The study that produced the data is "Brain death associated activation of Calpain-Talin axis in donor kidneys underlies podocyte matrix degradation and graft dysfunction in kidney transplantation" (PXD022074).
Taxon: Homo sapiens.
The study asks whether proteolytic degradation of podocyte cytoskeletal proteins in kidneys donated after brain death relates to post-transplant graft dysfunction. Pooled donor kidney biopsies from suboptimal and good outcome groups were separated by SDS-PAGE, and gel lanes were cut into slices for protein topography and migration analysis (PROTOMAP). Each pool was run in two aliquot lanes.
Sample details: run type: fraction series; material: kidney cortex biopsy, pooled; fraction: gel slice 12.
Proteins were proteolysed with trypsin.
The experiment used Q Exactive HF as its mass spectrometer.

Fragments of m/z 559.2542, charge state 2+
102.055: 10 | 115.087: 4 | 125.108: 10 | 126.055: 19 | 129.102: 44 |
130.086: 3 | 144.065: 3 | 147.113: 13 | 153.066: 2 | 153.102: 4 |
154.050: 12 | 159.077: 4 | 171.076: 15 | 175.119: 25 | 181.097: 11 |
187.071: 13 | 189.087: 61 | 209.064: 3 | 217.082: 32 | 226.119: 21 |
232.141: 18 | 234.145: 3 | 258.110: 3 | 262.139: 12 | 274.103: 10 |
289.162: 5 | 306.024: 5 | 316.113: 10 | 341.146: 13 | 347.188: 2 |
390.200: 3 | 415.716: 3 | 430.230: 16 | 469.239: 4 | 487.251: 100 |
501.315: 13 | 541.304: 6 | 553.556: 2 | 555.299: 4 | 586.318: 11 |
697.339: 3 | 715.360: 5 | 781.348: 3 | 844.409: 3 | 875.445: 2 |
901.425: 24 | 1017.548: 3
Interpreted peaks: 487.251 y4 | 189.087 a2 | 129.102 y1-18 | 217.082 b2 | 901.425 y8 | 226.119 int PQ | 187.071 int EG | 147.113 y1 | 341.146 int PQD | 262.139 y2 | 586.318 y5 | 274.103 b3 | 102.055 imm(E) | 316.113 int EGE | 715.360 y6 | 159.077 int EG-28 | 469.239 y4-18 | 844.409 y7 | 390.200 y3 | 130.086 y1-17
Assignment: SEGEEVPQDK
Confidence in the match: very high, 99%
Calculated mass: 1116.4935 Da
Backbone bonds with an ion: 8 of 9
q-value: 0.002
Protein: Apoptosis-inducing factor 1, mitochondrial (AIFM1, O95831)
Precursor neutral mass: 1116.494 Da
Termini: one end was not made by the enzyme
Residues whose order the peaks leave open: S1-E2